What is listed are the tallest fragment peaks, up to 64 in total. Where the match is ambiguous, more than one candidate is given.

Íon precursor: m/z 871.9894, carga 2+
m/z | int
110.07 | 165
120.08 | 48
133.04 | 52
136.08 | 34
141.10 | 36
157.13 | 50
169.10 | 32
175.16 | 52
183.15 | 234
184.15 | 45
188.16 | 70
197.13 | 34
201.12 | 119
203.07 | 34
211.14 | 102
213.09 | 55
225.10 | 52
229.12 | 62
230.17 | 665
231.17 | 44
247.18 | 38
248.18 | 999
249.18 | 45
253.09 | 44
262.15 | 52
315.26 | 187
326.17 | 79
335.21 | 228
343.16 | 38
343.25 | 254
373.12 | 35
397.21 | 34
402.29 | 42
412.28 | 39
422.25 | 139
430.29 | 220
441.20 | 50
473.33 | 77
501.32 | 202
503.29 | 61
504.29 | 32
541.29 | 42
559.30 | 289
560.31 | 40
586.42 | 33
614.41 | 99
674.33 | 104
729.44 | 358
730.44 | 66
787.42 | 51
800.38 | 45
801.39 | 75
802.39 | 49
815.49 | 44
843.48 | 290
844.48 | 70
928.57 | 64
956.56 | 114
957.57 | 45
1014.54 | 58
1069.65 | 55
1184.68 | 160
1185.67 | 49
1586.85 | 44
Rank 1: [TMT6plex]-TVEN[Deamidated]LLLPTN[Deamidated]Q[Deamidated]LR - 99%
Modified residues: a TMT 6/10/11-plex tag on the N-terminus, deamidation on N4, deamidation on N10 and deamidation on Q11
Error: -1.3 ppm
Explained intensity: 26%
Cleavages seen: 6 of 12
Residues the ladder does not order: T1-V2, L7-L12
Annotated peaks: y(1) 175.16, y(7) 843.48, y(7)(2+) 422.25, y(8) 956.56, y(9) 1069.65, y(10) 1184.68, b(2) 430.29, b(3) 559.30, b(4) 674.33, b(5) 787.42, y(1)-18 157.13, b(2)-18 412.28, b(3)-18 541.29, a(2) 402.29, b(3) M+1 560.31, y(7) M+1 844.48, y(8) M+1 957.57, y(10) M+1 1185.67

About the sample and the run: Taxon: Mus musculus. Experimental condition: strain: C57BL/6J; material: pancreatic islets. Low-resolution MS/MS; allow 0.5 m/z on fragment masses.